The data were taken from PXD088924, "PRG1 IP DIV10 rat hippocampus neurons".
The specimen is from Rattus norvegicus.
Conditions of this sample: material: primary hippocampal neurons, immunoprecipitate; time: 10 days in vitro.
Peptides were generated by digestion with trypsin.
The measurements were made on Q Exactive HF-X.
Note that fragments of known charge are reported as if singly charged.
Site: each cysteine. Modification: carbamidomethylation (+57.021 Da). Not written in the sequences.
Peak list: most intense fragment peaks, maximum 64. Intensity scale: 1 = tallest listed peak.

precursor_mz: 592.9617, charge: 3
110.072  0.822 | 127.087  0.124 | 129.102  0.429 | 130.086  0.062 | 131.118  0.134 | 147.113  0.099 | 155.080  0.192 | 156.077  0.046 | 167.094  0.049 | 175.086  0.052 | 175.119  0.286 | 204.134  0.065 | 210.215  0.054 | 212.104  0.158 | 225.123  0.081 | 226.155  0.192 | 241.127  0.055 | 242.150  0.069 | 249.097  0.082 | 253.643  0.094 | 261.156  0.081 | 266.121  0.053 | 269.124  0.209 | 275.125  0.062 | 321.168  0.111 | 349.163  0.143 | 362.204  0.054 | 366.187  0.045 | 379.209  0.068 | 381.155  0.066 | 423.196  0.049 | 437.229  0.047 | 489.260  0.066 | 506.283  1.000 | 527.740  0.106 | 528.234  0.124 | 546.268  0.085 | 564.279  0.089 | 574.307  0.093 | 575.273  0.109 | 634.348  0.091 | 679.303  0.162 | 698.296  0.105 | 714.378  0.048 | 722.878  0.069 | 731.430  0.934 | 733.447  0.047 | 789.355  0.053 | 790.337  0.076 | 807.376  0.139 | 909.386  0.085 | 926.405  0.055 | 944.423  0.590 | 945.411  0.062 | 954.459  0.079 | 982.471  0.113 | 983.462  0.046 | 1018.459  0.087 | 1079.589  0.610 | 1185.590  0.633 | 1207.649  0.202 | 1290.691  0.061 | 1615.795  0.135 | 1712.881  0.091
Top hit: PGGGPGM[Oxidation]GAPGGHPKPPHR (confidence 0.70); alternatively PGGGP[Oxidation]GMGAPGGHPKPPHR (confidence 0.25)
Source protein: Splicing factor proline and glutamine rich (Sfpq, A0ABZ3NND6)
Residues: 231-249
Taxon: Rattus norvegicus
Measured neutral mass: 1775.863 Da
Labelled peaks for the first candidate: 110.072 = immonium H, 127.087 = a2+, 155.080 = b2+, 175.119 = y1+, 212.104 = b3+, 226.155 = PK internal, 241.127 = a4+, 253.643 = y4++, 269.124 = b4+, 349.163 = PGGH internal, 423.196 = b6+, 489.260 = y4-NH3+, 506.283 = y4+, 574.307 = PGGHPK internal, 698.296 = b9+, 731.430 = y6+, 909.386 = b12+, 1079.589 = y10+, 1207.649 = y12+